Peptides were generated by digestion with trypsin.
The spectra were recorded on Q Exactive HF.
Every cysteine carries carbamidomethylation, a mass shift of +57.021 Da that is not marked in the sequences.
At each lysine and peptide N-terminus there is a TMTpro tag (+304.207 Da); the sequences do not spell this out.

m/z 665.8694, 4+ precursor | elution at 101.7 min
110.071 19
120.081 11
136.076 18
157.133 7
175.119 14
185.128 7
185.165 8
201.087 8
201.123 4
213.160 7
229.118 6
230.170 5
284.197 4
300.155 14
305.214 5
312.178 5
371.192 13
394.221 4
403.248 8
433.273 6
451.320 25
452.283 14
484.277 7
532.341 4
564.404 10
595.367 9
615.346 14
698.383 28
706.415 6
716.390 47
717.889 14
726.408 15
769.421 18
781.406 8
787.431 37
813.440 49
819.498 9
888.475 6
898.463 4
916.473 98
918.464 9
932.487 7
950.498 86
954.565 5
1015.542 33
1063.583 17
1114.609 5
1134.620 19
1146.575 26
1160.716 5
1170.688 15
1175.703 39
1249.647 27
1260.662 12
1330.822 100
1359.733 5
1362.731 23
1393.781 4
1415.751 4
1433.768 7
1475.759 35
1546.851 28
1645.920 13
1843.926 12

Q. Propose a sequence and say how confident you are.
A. FYTAEVVLALDAIHSMGLIHR (0.99)

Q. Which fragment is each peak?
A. b5 916.47 | y8 950.50 | y7 813.44 | b3 716.39 | b4 787.43 | b6 1015.54 | b3-H2O 698.38 | y14 1546.85 | y11 1249.65 | y12 1362.73 | y10 1134.62 | imm. H 110.07 | imm. Y 136.08 | b4-H2O 769.42 | y9 1063.58 | y6 726.41 | b2 615.35 | b1 452.28 | int(AEV) 300.16 | y1 175.12 | y15 1645.92 | int(ALDA) 371.19 | imm. F 120.08 | y5 595.37 | int(VL-CO) 185.17 | int(AE) 201.09 | y13 1433.77 | int(VL) 213.16 | int(LA) 185.13 | y8-H2O 932.49 | int(LA-CO) 157.13 | a5 888.48 | int(EV) 229.12 | y2 312.18 | intact tag 305.21 | b7 1114.61 | y13-H2O 1415.75 | int(EV-CO) 201.12 | b5-H2O 898.46 | int(VLA) 284.20